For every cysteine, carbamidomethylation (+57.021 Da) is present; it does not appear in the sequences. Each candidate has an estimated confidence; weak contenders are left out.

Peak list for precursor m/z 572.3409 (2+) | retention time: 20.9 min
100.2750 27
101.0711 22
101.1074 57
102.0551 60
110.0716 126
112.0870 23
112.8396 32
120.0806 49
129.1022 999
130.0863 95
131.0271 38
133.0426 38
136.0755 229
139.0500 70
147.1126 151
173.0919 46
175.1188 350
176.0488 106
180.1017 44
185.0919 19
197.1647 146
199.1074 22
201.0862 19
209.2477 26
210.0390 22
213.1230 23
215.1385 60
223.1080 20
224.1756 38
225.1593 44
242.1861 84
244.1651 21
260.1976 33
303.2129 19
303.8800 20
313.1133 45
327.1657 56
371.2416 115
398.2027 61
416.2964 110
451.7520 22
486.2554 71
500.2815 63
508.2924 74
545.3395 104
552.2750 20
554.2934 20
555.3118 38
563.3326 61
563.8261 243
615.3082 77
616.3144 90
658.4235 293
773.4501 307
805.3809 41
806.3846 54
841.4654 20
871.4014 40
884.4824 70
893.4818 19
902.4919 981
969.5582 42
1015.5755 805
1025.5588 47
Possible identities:
  KLEDLELKR: 99%
Mods: none
Theoretical neutral mass: 1142.6659 Da
Mass error: +1.2 ppm
Intensity explained: 54%
Cleavages seen: 8 of 8
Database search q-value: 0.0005
Protein match: Serine/threonine-protein phosphatase 2A 56 kDa regulatory subunit epsilon isoform (PPP2R5E, Q16537)
Precursor neutral mass: 1142.667 Da
Stretches of unproven order: none
Identified fragments:
100.2750 27 unknown
101.0711 22 unknown
101.1074 57 a(1)
102.0551 60 imm(E)
110.0716 126 unknown
112.0870 23 imm(R-NH3)
112.8396 32 unknown
120.0806 49 unknown
129.1022 999 unknown
130.0863 95 unknown
131.0271 38 unknown
133.0426 38 unknown
136.0755 229 unknown
139.0500 70 unknown
147.1126 151 unknown
173.0919 46 unknown
175.1188 350 y(1)
176.0488 106 unknown
180.1017 44 unknown
185.0919 19 unknown
197.1647 146 unknown
199.1074 22 unknown
201.0862 19 unknown
209.2477 26 unknown
210.0390 22 unknown
213.1230 23 unknown
215.1385 60 unknown
223.1080 20 unknown
224.1756 38 b(2)-H2O
225.1593 44 b(2)-NH3
242.1861 84 b(2)
244.1651 21 unknown
260.1976 33 unknown
303.2129 19 y(2)
303.8800 20 unknown
313.1133 45 unknown
327.1657 56 unknown
371.2416 115 unknown
398.2027 61 unknown
416.2964 110 y(3)
451.7520 22 y(7) 2+
486.2554 71 b(4)
500.2815 63 unknown
508.2924 74 y(8) 2+
545.3395 104 y(4)
552.2750 20 unknown
554.2934 20 unknown
555.3118 38 unknown
563.3326 61 parent-H2O 2+
563.8261 243 parent-NH3 2+
615.3082 77 unknown
616.3144 90 unknown
658.4235 293 y(5)
773.4501 307 y(6)
805.3809 41 unknown
806.3846 54 unknown
841.4654 20 b(7)
871.4014 40 unknown
884.4824 70 y(7)-H2O
893.4818 19 unknown
902.4919 981 y(7)
969.5582 42 b(8)
1015.5755 805 y(8)
1025.5588 47 unknown

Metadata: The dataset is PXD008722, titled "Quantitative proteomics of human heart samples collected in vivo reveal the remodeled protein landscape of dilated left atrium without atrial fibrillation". This sample is of Homo sapiens origin. Sample conditions: material: right atrium biopsy; clinical group: mitral valve regurgitation; fraction: 2. Protein cleavage by trypsin. Recorded with HCD fragmentation (instrument: Q Exactive).